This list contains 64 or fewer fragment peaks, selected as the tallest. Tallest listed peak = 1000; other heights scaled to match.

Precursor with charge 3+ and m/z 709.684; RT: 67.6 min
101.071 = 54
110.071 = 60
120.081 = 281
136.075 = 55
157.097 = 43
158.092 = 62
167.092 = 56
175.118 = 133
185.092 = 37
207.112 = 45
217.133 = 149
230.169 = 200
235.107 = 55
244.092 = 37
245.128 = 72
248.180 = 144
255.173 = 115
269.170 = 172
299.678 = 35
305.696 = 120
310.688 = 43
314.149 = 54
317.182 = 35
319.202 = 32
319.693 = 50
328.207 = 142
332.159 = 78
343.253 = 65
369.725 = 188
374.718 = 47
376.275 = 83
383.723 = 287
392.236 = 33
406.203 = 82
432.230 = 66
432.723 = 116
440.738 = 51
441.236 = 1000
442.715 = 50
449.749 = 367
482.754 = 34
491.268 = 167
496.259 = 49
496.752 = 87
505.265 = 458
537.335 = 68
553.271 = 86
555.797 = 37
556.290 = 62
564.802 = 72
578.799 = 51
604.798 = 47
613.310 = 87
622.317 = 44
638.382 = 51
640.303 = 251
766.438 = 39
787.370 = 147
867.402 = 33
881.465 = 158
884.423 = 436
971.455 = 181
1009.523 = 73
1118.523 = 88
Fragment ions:
175.118 y_1
406.203 y_4
553.271 y_5
640.303 y_6
787.370 y_7
884.423 y_8
442.715 y_8^2
971.455 y_9
1118.523 y_10
343.253 b_1
537.335 b_2
269.170 b_2^2
638.382 b_3
319.693 b_3^2
766.438 b_4
383.723 b_4^2
881.465 b_5
441.236 b_5^2
1009.523 b_6
505.265 b_6^2
578.799 b_7^2
622.317 b_8^2
158.092 y_1-17
867.402 y_8-17
310.688 b_3-18^2
374.718 b_4-18^2
432.230 b_5-18^2
432.723 b_5-17^2
496.259 b_6-18^2
496.752 b_6-17^2
613.310 b_8-18^2
157.097 internal SP-28
185.092 internal SP
207.112 internal FS-28
217.133 internal PF-28
235.107 internal FS
244.092 internal QD
245.128 internal PF
314.149 internal FSP-18
332.159 internal FSP
101.071 imm. Q
110.071 imm. H
120.081 imm. F
230.169 cleaved tag
First choice: (+229.16)-LH(+57.02)TQDQFSPFSFSSGR
Assignment confidence: probable
Molecular formula: C92[13C]4H140N25[15N]O29
Calculated monoisotopic mass: 2126.0384 Da
Matched intensity: 75%
Measured neutral mass: 2126.030 Da

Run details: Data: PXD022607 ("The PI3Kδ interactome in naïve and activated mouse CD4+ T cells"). The biological material was derived from Mus musculus. Experimental condition: material: CD4+ T cell blasts; extract: streptavidin affinity purification; mixed: p110δ-AviTag vs control pull-down, unstimulated vs TCR-stimulated. Enzyme used for proteolysis: trypsin. MS2 spectra: HCD, acquired on Q Exactive Plus.